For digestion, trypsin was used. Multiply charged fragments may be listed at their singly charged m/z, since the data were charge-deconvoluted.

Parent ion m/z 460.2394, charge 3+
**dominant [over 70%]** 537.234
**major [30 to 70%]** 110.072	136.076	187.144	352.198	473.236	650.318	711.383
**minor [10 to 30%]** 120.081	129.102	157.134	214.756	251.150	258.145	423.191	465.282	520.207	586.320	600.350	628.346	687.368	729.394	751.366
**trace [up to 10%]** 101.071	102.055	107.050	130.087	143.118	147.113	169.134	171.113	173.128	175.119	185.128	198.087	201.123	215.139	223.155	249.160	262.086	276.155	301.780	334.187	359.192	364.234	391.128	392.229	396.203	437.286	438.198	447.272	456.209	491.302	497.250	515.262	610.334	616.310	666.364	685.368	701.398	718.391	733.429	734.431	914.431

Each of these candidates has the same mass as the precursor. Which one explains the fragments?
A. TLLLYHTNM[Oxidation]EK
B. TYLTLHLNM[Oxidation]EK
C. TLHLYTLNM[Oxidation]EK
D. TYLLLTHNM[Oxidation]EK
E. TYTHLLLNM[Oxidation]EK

Answer: C

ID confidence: 99%
Ions assigned:
y1: 147.113
y2: 276.155
y3: 423.191
y4: 537.234
y5: 650.318
y6: 751.366
y7: 914.431
b2: 215.139
b3: 352.198
b4: 465.282
b5: 628.346
b6: 729.394
y1-18: 129.102
y1-17: 130.087
y2-18: 258.145
y3-64: 359.192
y4-64: 473.236
y4-17: 520.207
y5-64: 586.320
y6-64: 687.368
b3-18: 334.187
b4-18: 447.272
b5-18: 610.334
b6-18: 711.383
a2: 187.144
a4: 437.286
a5: 600.350
a6: 701.398
internal-LH-28: 223.155
internal-LH: 251.150
internal-NM[Oxidation]: 262.086
internal-LHL: 364.234
internal-NM[Oxidation]E: 391.128
internal-HLYT: 515.262
imm E: 102.055
imm H: 110.072
imm Y: 136.076